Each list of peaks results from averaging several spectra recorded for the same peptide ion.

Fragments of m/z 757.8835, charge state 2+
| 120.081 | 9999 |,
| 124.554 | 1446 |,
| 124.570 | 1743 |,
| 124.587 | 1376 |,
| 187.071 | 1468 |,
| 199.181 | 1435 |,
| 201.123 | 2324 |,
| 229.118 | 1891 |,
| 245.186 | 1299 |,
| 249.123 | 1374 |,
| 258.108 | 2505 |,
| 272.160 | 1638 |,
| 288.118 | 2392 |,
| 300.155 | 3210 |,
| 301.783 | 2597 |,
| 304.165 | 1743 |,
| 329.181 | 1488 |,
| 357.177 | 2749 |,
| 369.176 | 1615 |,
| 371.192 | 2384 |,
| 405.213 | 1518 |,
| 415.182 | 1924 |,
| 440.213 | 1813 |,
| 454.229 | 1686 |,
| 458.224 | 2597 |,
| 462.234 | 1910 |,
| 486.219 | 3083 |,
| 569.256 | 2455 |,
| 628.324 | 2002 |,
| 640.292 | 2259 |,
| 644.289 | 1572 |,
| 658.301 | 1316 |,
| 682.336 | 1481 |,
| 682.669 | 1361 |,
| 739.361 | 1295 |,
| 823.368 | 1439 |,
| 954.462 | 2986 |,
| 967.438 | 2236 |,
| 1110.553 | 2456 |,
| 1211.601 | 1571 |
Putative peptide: VGFTGVADSHNANLL (90%)
Calculated mass: 1513.7525 Da
Bonds covered: 5 of 14
Protein match: Protein FimF (fimF, P08189)
Taxon: Escherichia coli
Annotation:
245.186 → y2
954.462 → y9
1110.553 → y11
1211.601 → y12
304.165 → b3
405.213 → b4
462.234 → b5
329.181 → int TGVA
120.081 → immonium F

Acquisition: Species: Escherichia coli. Frag. method: HCD.